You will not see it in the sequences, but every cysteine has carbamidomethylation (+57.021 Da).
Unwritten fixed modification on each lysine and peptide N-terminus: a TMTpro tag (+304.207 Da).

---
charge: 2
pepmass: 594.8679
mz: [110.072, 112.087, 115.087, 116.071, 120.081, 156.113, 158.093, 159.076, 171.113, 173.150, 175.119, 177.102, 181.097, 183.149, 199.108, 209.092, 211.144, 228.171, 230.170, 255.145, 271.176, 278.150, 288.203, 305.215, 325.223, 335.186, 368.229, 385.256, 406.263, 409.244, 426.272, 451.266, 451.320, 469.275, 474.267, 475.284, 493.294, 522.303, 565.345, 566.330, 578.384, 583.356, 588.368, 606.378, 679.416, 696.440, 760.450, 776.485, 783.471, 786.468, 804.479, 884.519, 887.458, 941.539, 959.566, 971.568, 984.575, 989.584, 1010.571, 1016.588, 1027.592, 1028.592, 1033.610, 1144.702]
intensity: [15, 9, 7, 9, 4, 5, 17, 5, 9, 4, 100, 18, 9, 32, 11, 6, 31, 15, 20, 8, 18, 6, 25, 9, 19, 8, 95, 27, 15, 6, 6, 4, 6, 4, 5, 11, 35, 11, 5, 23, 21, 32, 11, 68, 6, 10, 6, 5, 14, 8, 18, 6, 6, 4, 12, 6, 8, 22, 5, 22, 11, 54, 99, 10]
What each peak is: 175.12 y1+, 288.20 y2+, 385.26 y3+, 583.36 y5+, 696.44 y6+, 783.47 y7+, 406.26 b1+, 493.29 b2+, 606.38 b3+, 804.48 b5+, 158.09 y1-NH3+, 271.18 y2-NH3+, 368.23 y3-NH3+, 469.28 y4-NH3+, 565.35 y5-H2O+, 566.33 y5-NH3+, 679.42 y6-NH3+, 475.28 b2-H2O+, 588.37 b3-H2O+, 786.47 b5-H2O+, 578.38 a3+, 776.49 a5+, 171.11 int. PT-CO, 181.10 int. PT-H2O, 183.15 int. LP-CO, 199.11 int. PT, 211.14 int. LP, 409.24 int. LPTP, 112.09 immonium R-NH3, 305.22 cleaved tag
Sequence: TSLPTPLR
P(correct): 0.99
Calculated monoisotopic mass: 1187.7199 Da; Mass error: +1.2 ppm; Cleavages seen: 6 of 7; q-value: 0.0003; Protein: 8-oxo-dGDP phosphatase NUDT18 (NUDT18, Q6ZVK8); Protein's organism: Homo sapiens; Neutral mass: 1187.721 Da

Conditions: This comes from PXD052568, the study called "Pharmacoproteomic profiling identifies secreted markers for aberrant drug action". This sample is of Homo sapiens origin. Sample details: strain: HepaRG. Proteins were subjected to digestion with trypsin.